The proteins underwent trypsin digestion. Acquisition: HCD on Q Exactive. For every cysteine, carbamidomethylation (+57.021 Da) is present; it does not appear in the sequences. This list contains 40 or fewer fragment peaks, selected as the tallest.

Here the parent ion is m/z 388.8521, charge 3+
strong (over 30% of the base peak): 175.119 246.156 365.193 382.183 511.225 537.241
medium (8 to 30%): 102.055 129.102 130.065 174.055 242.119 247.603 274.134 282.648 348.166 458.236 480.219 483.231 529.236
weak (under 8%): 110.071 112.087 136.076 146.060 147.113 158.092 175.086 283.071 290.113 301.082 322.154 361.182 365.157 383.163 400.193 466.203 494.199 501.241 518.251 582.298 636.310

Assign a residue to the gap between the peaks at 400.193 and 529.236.
Subtraction gives 129.043, which matches the residue mass of glutamate (E) (129.043).

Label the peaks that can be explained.
mz,ion
365.193,y2
511.225,b4-H2O
537.241,y4
382.183,b3-H2O
175.119,y1
348.166,y2-NH3
102.055,a1
529.236,b4
480.219,y3
400.193,b3
501.241,a4
518.251,y8++
158.092,y1-NH3
112.087,immonium R-NH3
383.163,b3-NH3
636.310,y5

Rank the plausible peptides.
- ENREVGDW[+3.9949]R [good]

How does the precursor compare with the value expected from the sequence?
That is an error of +2.2 ppm, since the calculated m/z is 388.8513.

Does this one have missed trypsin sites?
The missed-cleavage count is 1, with no cut after R3.